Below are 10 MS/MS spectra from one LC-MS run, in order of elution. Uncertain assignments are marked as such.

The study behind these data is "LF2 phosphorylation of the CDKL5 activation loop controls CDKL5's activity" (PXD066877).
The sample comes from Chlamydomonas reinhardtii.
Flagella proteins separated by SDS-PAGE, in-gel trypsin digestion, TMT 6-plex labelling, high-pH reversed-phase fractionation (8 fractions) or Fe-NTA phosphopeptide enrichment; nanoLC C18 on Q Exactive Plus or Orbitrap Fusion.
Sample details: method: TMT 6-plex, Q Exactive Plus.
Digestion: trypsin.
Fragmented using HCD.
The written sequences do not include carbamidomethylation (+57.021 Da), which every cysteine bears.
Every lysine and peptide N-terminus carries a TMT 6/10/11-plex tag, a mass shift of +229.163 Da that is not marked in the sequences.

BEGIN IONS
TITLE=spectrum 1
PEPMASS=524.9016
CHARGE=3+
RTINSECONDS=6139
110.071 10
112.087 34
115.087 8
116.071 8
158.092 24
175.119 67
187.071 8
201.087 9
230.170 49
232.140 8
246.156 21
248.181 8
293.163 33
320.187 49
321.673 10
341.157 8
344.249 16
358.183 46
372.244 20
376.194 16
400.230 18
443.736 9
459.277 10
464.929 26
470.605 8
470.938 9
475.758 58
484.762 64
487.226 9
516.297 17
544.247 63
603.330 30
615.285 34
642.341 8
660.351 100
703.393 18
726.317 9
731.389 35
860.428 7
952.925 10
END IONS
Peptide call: AASGSGAEAGEGGS[Phospho]R [99%]
Calculated mass: 1571.6780 Da
Explained intensity: 61%
Cleavages seen: 8 of 14
Protein's organism: Chlamydomonas reinhardtii
Observed mass: 1571.683 Da
Explained peaks: 175.119 y1, 372.244 b2, 459.277 b3, 516.297 b4, 603.330 b5, 660.351 b6, 731.389 b7, 860.428 b8, 158.092 y1-NH3, 358.183 y4-H3PO4, 487.226 y5-H3PO4, 544.247 y6-H3PO4, 615.285 y7-H3PO4, 642.341 b6-H2O, 344.249 a2, 703.393 a7, 187.071 internal GE, 201.087 internal AE, 112.087 R-NH3 immonium, 230.170 tag ion

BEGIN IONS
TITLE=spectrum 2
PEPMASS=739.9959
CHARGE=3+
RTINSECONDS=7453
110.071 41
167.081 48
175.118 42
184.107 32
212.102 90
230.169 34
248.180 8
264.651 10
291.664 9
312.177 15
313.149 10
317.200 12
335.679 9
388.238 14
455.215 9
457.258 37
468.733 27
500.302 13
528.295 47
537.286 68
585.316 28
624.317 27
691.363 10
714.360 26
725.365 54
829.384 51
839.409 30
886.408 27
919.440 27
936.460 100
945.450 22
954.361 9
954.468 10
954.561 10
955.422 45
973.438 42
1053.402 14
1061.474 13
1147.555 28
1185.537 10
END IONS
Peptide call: SAS[Phospho]AGEDGSPNPNTSPQHR [99%]
Calculated mass: 2216.9651 Da
Explained intensity: 80%
Cleavages seen: 10 of 18
Protein's organism: Chlamydomonas reinhardtii
Observed mass: 2216.966 Da
Explained peaks: 175.118 y1, 312.177 y2, 537.286 y4, 624.317 y5, 725.365 y6, 839.409 y7, 936.460 y8, 468.733 y8²⁺, 1147.555 y10, 317.200 b1, 388.238 b2, 919.440 y8-NH3, 457.258 b3-H3PO4, 528.295 b4-H3PO4, 585.316 b5-H3PO4, 714.360 b6-H3PO4, 829.384 b7-H3PO4, 886.408 b8-H3PO4, 973.438 b9-H3PO4, 1053.402 b9-H2O, 184.107 internal PN-CO, 212.102 internal PN, 313.149 internal PNT, 110.071 H immonium, 230.169 tag ion

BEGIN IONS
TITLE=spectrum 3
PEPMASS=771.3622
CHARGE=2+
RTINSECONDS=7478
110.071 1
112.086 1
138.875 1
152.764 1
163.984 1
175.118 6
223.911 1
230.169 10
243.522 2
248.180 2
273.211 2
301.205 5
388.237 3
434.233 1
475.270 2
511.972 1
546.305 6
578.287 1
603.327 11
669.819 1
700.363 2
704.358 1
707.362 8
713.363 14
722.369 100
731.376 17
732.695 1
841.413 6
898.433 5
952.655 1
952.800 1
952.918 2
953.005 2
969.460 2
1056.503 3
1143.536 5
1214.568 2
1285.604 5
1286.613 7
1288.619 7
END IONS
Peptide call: ASSAGPPS[Phospho]GSATSR [90%] / ASSAGPPSGS[Phospho]ATSR [5%]
Calculated mass: 1540.7086 Da
Explained intensity: 66%
Cleavages seen: 8 of 13
Protein's organism: Chlamydomonas reinhardtii
Observed mass: 1540.710 Da
Explained peaks for the leading candidate: 175.118 y1, 434.233 y4, 578.287 y6, 301.205 b1, 388.237 b2, 475.270 b3, 546.305 b4, 603.327 b5, 841.413 y9-H3PO4, 898.433 y10-H3PO4, 1056.503 y12-H3PO4, 1143.536 y13-H3PO4, 273.211 a1, 722.369 prec-H3PO4²⁺, 112.086 R-NH3 immonium, 230.169 tag ion

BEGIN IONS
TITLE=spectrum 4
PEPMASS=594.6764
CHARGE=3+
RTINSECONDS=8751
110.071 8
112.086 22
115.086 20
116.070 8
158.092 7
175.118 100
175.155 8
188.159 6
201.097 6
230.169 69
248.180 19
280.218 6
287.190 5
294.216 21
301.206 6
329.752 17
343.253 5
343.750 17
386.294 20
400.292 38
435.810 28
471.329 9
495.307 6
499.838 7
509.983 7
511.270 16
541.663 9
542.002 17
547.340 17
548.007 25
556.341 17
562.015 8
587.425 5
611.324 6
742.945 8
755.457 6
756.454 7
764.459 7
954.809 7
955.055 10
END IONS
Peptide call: KVLAAGGTS[Phospho]QRR [65%] / KVLAAGGT[Phospho]SQRR [30%]
Protein's organism: Chlamydomonas reinhardtii
Observed mass: 1781.007 Da
Explained peaks for the leading candidate: 175.118 y1, 587.425 b1, 294.216 b1²⁺, 343.750 b2²⁺, 400.292 b3²⁺, 435.810 b4²⁺, 471.329 b5²⁺, 499.838 b6²⁺, 158.092 y1-NH3, 755.457 b11-H3PO4²⁺, 562.015 prec-H3PO4³⁺, 112.086 R-NH3 immonium, 230.169 tag ion

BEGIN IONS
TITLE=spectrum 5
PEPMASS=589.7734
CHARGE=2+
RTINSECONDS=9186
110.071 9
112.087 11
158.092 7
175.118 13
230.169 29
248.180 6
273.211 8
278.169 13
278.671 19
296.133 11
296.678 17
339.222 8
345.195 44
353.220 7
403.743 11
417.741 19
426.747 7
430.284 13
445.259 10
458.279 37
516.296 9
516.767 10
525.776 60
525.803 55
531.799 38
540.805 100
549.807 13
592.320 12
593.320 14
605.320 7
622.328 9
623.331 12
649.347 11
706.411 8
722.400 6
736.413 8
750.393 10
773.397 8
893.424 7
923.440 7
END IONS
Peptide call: GTGFGTSS[Phospho]R [55%] / GTGFGTS[Phospho]SR [30%] / other [15%]
Protein's organism: Chlamydomonas reinhardtii
Observed mass: 1177.532 Da
Explained peaks for the leading candidate: 175.118 y1, 445.259 b3, 592.320 b4, 649.347 b5, 750.393 b6, 158.092 y1-NH3, 722.400 a6, 112.087 R-NH3 immonium, 230.169 tag ion

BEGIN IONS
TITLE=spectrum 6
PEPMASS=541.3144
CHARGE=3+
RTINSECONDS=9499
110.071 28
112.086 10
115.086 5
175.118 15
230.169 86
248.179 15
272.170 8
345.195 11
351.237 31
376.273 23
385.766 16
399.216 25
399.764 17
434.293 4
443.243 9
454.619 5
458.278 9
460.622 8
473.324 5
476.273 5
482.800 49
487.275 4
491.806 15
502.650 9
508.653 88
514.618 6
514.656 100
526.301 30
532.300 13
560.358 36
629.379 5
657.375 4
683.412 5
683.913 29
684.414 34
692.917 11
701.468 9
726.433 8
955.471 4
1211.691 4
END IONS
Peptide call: KGGPPS[Phospho]PSK [99%]
Calculated mass: 1620.9209 Da
Explained intensity: 45%
Cleavages seen: 4 of 8
Protein's organism: Chlamydomonas reinhardtii
Observed mass: 1620.921 Da
Explained peaks: 376.273 y1, 560.358 y3, 701.468 b3, 351.237 b3²⁺, 399.764 b4²⁺, 272.170 y3-NH3²⁺, 629.379 y4-H3PO4, 726.433 y5-H3PO4, 482.800 b6-H3PO4²⁺, 508.653 prec-H3PO4³⁺, 230.169 tag ion

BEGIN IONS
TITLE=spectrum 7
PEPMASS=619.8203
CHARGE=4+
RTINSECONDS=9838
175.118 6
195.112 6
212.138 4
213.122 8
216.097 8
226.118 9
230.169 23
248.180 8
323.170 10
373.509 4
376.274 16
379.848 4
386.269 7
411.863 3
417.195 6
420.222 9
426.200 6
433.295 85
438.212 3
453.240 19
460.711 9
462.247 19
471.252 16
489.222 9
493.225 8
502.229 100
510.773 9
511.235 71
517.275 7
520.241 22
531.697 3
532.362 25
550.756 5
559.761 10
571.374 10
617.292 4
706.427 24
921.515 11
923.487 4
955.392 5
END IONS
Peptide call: RPSGSGST[Phospho]PPPPQSQSSVGK [35%] / RPSGS[Phospho]GSTPPPPQSQSSVGK [25%] / RPS[Phospho]GSGSTPPPPQSQSSVGK [20%] / RPSGSGS[Phospho]TPPPPQSQSSVGK [10%]
Protein's organism: Chlamydomonas reinhardtii
Observed mass: 2475.252 Da
Explained peaks for the leading candidate: 376.274 y1, 433.295 y2, 532.362 y3, 706.427 y5, 921.515 y7, 386.269 b1, 520.241 b8²⁺, 617.292 b10²⁺, 471.252 b8-H3PO4²⁺, 511.235 b8-H2O²⁺, 559.761 b9-H2O²⁺, 195.112 internal PP, 216.097 internal QS, 226.118 internal PQ, 323.170 internal PPQ, 420.222 internal PPPQ, 517.275 internal PPPPQ, 230.169 tag ion

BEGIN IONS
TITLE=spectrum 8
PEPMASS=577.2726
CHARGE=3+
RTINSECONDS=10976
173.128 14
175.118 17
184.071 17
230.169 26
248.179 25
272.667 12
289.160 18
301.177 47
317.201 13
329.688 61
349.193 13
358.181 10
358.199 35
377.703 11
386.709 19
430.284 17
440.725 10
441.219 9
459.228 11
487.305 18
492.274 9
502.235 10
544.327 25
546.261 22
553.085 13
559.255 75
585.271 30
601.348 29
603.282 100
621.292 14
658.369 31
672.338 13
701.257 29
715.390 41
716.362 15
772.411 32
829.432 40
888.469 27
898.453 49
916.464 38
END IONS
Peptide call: SLGGGGGGGSLGSTS[Phospho]GGR [90%] / SLGGGGGGGSLGST[Phospho]SGGR [5%]
Calculated mass: 1728.7995 Da
Explained intensity: 58%
Cleavages seen: 13 of 17
Protein's organism: Chlamydomonas reinhardtii
Observed mass: 1728.796 Da
Explained peaks for the leading candidate: 175.118 y1, 289.160 y3, 701.257 y7, 317.201 b1, 430.284 b2, 487.305 b3, 544.327 b4, 601.348 b5, 658.369 b6, 715.390 b7, 772.411 b8, 829.432 b9, 916.464 b10, 358.181 y4-H3PO4, 459.228 y5-H3PO4, 546.261 y6-H3PO4, 603.282 y7-H3PO4, 716.362 y8-H3PO4, 898.453 b10-H2O, 888.469 a10, 230.169 tag ion

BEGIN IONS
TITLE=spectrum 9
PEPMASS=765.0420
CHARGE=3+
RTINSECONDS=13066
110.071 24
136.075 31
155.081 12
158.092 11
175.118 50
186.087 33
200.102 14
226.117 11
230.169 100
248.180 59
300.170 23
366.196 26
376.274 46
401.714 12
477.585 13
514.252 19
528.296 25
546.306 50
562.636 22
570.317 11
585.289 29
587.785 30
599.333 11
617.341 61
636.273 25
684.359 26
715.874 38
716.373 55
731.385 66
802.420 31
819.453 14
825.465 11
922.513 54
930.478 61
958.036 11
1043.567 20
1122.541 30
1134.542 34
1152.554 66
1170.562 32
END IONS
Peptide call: AGSTANAQLPSSS[Phospho]QVAAHMR [40%] / AGSTANAQLPSS[Phospho]SQVAAHMR [30%] / AGSTANAQLPS[Phospho]SSQVAAHMR [20%]
Protein's organism: Chlamydomonas reinhardtii
Observed mass: 2292.104 Da
Explained peaks for the leading candidate: 175.118 y1, 514.252 y4, 585.289 y5, 684.359 y6, 546.306 b4, 617.341 b5, 731.385 b6, 802.420 b7, 930.478 b8, 1043.567 b9, 158.092 y1-NH3, 1152.554 y11-H3PO4, 528.296 b4-H2O, 599.333 b5-H2O, 186.087 internal AN, 200.102 internal AQ, 110.071 H immonium, 230.169 tag ion

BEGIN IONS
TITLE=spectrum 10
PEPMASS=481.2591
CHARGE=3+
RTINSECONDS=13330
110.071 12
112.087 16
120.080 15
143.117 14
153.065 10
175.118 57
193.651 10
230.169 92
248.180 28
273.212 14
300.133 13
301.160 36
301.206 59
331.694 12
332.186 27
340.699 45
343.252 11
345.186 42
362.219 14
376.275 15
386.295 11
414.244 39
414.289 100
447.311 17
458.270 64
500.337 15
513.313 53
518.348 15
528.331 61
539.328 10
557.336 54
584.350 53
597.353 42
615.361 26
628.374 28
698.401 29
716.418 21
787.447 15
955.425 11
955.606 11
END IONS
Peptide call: AINSTAVLTS[Phospho]R [80%] / AINSTAVLT[Phospho]SR [15%]
Protein's organism: Chlamydomonas reinhardtii
Observed mass: 1440.755 Da
Explained peaks for the leading candidate: 175.118 y1, 301.206 b1, 414.289 b2, 528.331 b3, 615.361 b4, 787.447 b6, 345.186 y3-H3PO4, 458.270 y4-H3PO4, 557.336 y5-H3PO4, 628.374 y6-H3PO4, 597.353 b4-H2O, 698.401 b5-H2O, 273.212 a1, 386.295 a2, 500.337 a3, 112.087 R-NH3 immonium, 230.169 tag ion